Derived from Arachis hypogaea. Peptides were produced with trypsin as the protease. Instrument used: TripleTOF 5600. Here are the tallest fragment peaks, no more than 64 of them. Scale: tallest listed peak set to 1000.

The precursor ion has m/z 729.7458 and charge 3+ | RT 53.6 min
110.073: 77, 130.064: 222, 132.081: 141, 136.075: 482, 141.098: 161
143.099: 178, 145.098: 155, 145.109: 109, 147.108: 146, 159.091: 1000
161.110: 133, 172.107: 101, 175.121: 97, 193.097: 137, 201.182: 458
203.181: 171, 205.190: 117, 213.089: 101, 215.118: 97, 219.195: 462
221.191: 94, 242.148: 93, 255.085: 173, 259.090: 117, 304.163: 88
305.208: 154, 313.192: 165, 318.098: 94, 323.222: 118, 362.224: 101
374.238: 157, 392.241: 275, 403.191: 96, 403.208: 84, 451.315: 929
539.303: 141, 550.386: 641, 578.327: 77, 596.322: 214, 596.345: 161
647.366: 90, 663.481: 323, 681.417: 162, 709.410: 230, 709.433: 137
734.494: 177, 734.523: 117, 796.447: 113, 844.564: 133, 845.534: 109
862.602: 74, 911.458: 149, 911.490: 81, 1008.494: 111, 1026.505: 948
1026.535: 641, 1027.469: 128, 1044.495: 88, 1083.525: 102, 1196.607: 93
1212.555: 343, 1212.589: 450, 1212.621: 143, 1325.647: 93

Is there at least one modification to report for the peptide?
Yes. What should be reported: an iTRAQ 8-plex tag on the N-terminus and an iTRAQ 8-plex tag on K14.

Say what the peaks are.
451.315: y1, 550.386: y2, 663.481: y3, 734.494: y4, 392.241: b1, 539.303: b2, 596.345: b3, 709.410: b4, 796.447: b5, 911.490: b6, 1026.505: b7, 1212.589: b8, 1325.647: b9, 845.534: y5-NH3, 578.327: b3-H2O, 1008.494: b7-H2O, 681.417: a4, 242.148: IQ internal, 159.091: W immonium, 305.208: tag ion

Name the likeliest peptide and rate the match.
(itraq8)-SFGLSDDWIQALVK(itraq8) (secure)

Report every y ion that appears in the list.
y1, y2, y3 and y4.

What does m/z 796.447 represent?
For m/z 796.447, the assignment is b5: the first 5 residues (SFGLS), charge 1+.

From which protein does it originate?
Pro-apoptotic serine protease NMA111 (Ahy_A03g011350, A0A445DQH7), residues 884 to 897 (shared; other genes: 1).